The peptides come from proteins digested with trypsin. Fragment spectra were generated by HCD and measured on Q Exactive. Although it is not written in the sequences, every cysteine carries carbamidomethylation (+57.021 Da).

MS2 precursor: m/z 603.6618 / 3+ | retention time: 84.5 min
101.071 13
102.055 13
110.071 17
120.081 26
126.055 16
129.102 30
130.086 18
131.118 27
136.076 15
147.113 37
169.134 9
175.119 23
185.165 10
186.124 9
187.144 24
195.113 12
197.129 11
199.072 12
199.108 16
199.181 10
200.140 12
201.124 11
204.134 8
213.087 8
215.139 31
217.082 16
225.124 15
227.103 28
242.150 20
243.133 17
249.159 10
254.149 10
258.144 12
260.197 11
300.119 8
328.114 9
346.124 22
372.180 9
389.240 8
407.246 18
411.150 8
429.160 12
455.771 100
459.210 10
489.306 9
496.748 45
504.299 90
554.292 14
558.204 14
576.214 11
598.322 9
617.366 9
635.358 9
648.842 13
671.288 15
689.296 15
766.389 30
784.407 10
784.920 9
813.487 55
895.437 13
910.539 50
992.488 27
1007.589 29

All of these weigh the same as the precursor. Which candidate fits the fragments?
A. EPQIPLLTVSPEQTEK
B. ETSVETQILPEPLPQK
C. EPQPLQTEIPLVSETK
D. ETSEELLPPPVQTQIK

Best fit: D

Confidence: firm
Matched peaks: y1 +K = 147.113, y2 +I = 260.197, y4 +TQ = 489.306, y5 +Q = 617.366, y7 +PV = 813.487, y7++ = 407.246, y8 +P = 910.539, y8++ = 455.771, y9 +P = 1007.589, y9++ = 504.299, b5 = 576.214, b6 +L = 689.296, y1-H2O = 129.102, y1-NH3 = 130.086, b2-H2O = 213.087, b3-H2O = 300.119, b4-H2O = 429.160, b5-H2O = 558.204, b6-H2O = 671.288, a1 = 102.055, int PV-CO = 169.134, int PP = 195.113, int PV = 197.129, int SE-H2O = 199.072, int EL-CO = 215.139, int SE = 217.082, int EL-H2O = 225.124, int QI = 242.150, int EL = 243.133, int SEE-H2O = 328.114, int SEE = 346.124, int EEL = 372.180, int SEEL = 459.210, int PVQTQ = 554.292, immonium Q = 101.071